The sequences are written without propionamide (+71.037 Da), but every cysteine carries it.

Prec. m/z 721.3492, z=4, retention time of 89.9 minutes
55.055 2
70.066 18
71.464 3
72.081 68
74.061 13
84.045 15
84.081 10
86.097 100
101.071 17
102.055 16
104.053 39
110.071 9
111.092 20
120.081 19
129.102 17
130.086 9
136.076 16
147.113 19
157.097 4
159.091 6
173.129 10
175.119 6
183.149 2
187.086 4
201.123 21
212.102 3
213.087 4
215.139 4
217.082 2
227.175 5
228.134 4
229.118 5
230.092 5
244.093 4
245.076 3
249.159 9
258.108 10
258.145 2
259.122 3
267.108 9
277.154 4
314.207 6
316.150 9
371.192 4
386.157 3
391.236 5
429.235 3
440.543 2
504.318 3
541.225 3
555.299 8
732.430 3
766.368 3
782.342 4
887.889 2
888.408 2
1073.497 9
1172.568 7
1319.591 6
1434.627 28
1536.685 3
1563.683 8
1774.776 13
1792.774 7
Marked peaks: y1 +K at 147.113, y1^2 at 74.061, y3 +LM at 391.236, y4 +L at 504.318, y6 +DI at 732.430, b2 +HE at 267.108, b4 +HH at 541.225, b7 +PLH at 888.408, b9 +GQ at 1073.497, b10 +V at 1172.568, b11 +M[Oxidation] at 1319.591, b11^3 at 440.543, b12 +D at 1434.627, b13 +E at 1563.683, b13^2 at 782.342, b15 +QT at 1792.774, y1-H2O at 129.102, y1-NH3 at 130.086, b3-H2O at 386.157, b15-H2O at 1774.776, b15-H2O^2 at 887.889, internal-DI-CO at 201.123, internal-DE-CO at 217.082, internal-IL at 227.175, internal-QV at 228.134, internal-DI at 229.118, internal-QD at 244.093, internal-DE at 245.076, internal-EQ at 258.108, immonium P at 70.066, immonium V at 72.081, immonium E-H2O at 84.045, immonium K-NH3 at 84.081, immonium L/I at 86.097, immonium Q at 101.071, immonium E at 102.055, immonium M at 104.053, immonium H at 110.071
Top candidate: HEHHPLHGQVM[Oxidation]DEQTMVQDILLMK (confident)
PTMs: oxidation on M11; Chemical formula: C123H196N36O38S3; Calculated monoisotopic mass: 2881.3673 Da; Error: +0.1 ppm; Observed mass: 2881.368 Da

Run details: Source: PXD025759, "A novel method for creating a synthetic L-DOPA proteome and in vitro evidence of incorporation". The sample comes from Homo sapiens. Sample conditions: strain: SH-SY5Y; material: cell lysate tryptic digest (pooled, untreated cells); treatment: tyrosinase conversion; dose: tyrosinase:peptide 1:1. Peptides were generated by digestion with trypsin. Acquisition was done on Q Exactive.